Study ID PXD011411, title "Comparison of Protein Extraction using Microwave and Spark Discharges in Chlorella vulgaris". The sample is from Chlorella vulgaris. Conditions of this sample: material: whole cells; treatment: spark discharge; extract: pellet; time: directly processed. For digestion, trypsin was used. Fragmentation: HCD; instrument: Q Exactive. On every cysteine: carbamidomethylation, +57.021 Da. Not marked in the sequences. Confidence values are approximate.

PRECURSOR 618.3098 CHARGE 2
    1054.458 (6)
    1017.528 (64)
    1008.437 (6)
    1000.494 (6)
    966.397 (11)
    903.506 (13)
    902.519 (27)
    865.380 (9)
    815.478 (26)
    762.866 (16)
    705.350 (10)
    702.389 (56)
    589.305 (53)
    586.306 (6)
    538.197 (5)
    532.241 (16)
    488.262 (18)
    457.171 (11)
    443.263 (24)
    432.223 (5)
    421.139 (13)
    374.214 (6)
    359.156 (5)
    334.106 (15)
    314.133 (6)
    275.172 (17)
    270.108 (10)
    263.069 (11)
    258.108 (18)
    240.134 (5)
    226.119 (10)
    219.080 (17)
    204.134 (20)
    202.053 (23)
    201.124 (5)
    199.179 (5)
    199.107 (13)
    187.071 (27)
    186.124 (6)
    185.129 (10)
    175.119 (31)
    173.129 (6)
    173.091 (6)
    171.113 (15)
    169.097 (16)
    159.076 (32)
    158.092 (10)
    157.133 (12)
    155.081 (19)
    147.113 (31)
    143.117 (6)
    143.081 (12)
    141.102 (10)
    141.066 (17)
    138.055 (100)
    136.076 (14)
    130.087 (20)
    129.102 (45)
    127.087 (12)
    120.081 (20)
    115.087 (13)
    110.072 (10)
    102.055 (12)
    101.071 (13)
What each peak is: y1 at 175.119 | y3 at 374.214 | y4 at 488.262 | y5 at 589.305 | y6 at 702.389 | y7 at 815.478 | y9 at 1017.528 | b2 at 219.080 | b3 at 334.106 | b4 at 421.139 | y1-NH3 at 158.092 | y9-NH3 at 1000.494 | b2-CH4SO at 155.081 | b3-CH4SO at 270.108 | precursor-CH4SO(2+) at 586.306 | imm(Q) at 101.071
Best candidate: AM(ox)DSLLTNAQR
Conf.: 90%
Calculated monoisotopic mass: 1234.5976 Da | Intensity explained: 33% | Protein match: ATP synthase protein MI25 (atp4, A0A650ANX3) | Location: 181-191 | Order not shown by the fragments: A1-M2, A9-Q10